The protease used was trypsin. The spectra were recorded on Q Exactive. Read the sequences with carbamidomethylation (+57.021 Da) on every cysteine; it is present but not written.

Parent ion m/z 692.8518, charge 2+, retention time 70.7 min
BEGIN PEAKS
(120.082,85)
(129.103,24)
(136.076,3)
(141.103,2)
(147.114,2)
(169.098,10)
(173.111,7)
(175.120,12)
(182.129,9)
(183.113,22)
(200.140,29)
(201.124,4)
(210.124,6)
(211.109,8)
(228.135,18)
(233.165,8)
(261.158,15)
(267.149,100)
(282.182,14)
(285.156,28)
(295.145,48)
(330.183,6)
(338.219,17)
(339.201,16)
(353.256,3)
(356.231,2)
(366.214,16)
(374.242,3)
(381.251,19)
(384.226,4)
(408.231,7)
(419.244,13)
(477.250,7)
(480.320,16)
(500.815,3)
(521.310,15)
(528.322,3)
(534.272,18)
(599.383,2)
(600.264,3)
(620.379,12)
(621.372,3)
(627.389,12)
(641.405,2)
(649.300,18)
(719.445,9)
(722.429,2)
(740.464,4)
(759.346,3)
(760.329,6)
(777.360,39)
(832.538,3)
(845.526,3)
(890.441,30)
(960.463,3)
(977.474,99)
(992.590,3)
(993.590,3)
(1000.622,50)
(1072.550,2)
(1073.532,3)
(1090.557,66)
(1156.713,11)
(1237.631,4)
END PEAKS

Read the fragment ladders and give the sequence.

Precursor (2+) at m/z 692.8518: neutral mass 1383.689 Da.

Reading from the C-terminal end, the y series starts at water plus a proton (19.018):
y1 175.120: +156.102 = R
y3 419.244: +244.124 = a gap that fits F + P, or L/I + M (order open)
y4 534.272: +115.028 = D
y5 649.300: +115.028 = D
y6 777.360: +128.060 = Q
y7 890.441: +113.081 = L/I
y8 977.474: +87.033 = S
y9 1090.557: +113.083 = L/I
y10 1237.631: +147.074 = F
From the last y ion to the intact peptide (MH+): 147.07 = F

b ladder, read from the N-terminal end, beginning with a proton (1.007):
b2 295.145: +294.138 = a mass that would fit F + F
b3 408.231: +113.086 = L/I

Result: FFLSLQDD(244.124 Da)R, incomplete where a mass is shown. L = Leu or Ile.

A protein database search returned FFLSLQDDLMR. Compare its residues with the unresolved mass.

Gap 244.124 -> LM (244.125)
The peptide's calculated mass is 1383.686 Da.

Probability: 99%
Interpreted peaks:
* 120.082 = immonium F
* 175.120 = y1
* 183.113 = int LS-H2O
* 201.124 = int LS
* 267.149 = a2
* 295.145 = b2
* 408.231 = b3
* 419.244 = y3
* 477.250 = b4-H2O
* 534.272 = y4
* 649.300 = y5
* 759.346 = y6-H2O
* 760.329 = y6-NH3
* 777.360 = y6
* 890.441 = y7
* 977.474 = y8
* 1072.550 = y9-H2O
* 1073.532 = y9-NH3
* 1090.557 = y9
* 1237.631 = y10
Further peaks fit a co-eluting peptide: QVGVPAIVVFLNK, charge 2, m/z 692.42; its peaks: y1 147.114, b2 228.135, y2 261.158, b3 285.156, y3 374.242, b4 384.226, y4 521.310, y5 620.379, y6 719.445, y7 832.538, y9 1000.622, y11 1156.713